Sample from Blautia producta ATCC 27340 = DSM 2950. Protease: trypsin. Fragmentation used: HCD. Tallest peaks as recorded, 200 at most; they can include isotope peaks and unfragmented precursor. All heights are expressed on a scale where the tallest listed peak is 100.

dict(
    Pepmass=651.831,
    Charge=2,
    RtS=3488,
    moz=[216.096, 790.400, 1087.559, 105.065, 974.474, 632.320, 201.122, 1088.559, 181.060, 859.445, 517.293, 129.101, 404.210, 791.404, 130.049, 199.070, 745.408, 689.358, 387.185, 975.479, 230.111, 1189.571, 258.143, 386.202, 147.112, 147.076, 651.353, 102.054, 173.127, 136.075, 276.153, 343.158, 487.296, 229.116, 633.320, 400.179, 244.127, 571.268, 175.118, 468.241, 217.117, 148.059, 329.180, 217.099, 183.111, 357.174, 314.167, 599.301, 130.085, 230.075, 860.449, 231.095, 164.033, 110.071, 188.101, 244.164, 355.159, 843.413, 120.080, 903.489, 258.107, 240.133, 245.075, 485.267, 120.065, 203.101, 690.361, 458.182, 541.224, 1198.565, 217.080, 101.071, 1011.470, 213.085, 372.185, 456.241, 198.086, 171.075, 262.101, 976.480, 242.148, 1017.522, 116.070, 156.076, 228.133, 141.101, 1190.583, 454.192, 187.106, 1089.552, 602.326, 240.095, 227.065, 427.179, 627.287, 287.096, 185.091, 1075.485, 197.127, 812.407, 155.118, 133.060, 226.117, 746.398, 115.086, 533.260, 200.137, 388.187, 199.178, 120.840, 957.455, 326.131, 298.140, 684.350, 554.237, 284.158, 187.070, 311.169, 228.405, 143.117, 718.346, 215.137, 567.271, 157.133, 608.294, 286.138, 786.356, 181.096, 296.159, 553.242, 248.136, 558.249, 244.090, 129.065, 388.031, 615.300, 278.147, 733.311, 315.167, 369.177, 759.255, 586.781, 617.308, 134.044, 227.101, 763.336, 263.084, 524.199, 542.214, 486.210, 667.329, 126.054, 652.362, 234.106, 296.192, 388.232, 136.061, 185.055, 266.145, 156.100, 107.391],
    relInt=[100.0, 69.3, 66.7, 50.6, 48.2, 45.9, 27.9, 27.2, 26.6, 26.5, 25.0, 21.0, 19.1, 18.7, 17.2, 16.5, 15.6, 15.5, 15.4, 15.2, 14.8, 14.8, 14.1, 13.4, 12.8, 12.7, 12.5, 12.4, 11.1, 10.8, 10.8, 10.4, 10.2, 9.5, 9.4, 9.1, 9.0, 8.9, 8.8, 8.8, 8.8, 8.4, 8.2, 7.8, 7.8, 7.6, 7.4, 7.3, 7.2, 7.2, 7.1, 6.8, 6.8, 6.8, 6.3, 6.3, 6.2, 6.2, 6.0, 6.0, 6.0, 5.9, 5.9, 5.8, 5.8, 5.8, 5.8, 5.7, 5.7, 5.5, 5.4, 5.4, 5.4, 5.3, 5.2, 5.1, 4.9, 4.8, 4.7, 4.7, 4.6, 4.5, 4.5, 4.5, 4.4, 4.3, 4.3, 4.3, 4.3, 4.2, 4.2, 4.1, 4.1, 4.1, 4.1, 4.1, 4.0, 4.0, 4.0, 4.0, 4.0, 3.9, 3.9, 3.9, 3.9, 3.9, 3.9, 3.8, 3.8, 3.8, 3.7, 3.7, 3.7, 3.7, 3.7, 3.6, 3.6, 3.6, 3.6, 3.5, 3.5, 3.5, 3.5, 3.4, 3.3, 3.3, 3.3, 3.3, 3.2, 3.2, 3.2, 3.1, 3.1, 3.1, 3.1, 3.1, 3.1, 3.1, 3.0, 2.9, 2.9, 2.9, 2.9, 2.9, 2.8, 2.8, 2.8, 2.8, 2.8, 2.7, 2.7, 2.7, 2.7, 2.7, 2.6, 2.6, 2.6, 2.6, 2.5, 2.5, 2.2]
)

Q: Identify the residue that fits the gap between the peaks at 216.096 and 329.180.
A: The two peaks differ by 113.084; this matches leucine or isoleucine (L/I), residue mass 113.084.

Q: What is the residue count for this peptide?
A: Its length is 11 residues.

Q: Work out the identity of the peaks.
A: 147.112 (y1 +K), 276.153 (y2 +E), 404.210 (y3 +Q), 517.293 (y4 +I), 632.320 (y5 +D), 745.408 (y6 +I), 859.445 (y7 +N), 974.474 (y8 +D), 1087.559 (y9 +L), 216.096 (b2 +SQ), 329.180 (b3 +L), 558.249 (b5 +DN), 786.356 (b7 +ID), 129.101 (y1-H2O), 130.085 (y1-NH3), 258.143 (y2-H2O), 386.202 (y3-H2O), 387.185 (y3-NH3), 615.300 (y5-NH3), 599.301 (y10-H2O++), 198.086 (b2-H2O), 199.070 (b2-NH3), 311.169 (b3-H2O), 427.179 (b4-NH3), 541.224 (b5-NH3), 188.101 (a2), 200.137 (internal NI-CO), 201.122 (internal LD-CO), 228.133 (internal NI), 229.116 (internal LD), 230.075 (internal DN), 230.111 (internal QE-CO), 240.095 (internal QE-H2O), 242.148 (internal QL), 258.107 (internal QE), 343.158 (internal LDN), 357.174 (internal QLD), 456.241 (internal LDNI), 458.182 (internal DNID), 101.071 (imm(Q)), 102.054 (imm(E)), 217.099 (b2 isotope), 388.187 (y3-NH3 isotope), 633.320 (y5 isotope), 860.449 (y7 isotope), 975.479 (y8 isotope), 976.480 (y8 2nd isotope), 1088.559 (y9 isotope)

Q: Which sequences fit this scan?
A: SQLDNIDIQEK (99%)

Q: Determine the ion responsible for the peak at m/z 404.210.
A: The peak at m/z 404.210 belongs to y3, i.e. the last 3 residues (QEK), charge 1+.